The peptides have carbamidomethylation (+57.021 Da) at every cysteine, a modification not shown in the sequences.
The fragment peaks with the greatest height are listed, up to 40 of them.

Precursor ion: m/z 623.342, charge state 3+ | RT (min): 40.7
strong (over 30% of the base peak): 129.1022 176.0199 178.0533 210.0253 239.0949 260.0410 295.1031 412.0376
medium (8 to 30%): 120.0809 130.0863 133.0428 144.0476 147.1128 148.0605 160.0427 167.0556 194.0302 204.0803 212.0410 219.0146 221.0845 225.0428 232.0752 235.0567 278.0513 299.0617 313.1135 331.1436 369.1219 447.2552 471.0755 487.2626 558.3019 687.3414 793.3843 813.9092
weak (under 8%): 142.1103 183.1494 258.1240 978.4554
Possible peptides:
#1 KLLVDAIHNQLTDMEK, probability 0.60
Observed mass: 1867.004 Da
Annotation: y1 147.1128, y8 978.4554, y14(2+) 813.9092, y1-H2O 129.1022, y1-NH3 130.0863

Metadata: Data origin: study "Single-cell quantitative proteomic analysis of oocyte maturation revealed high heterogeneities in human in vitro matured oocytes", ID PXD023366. The sample analysed here came from Homo sapiens. Sample conditions: material: oocyte (single cell); time: germinal vesicle stage; treatment: none (immature). The sample was digested using trypsin. Tandem mass spectra were obtained on Q Exactive HF by means of HCD fragmentation.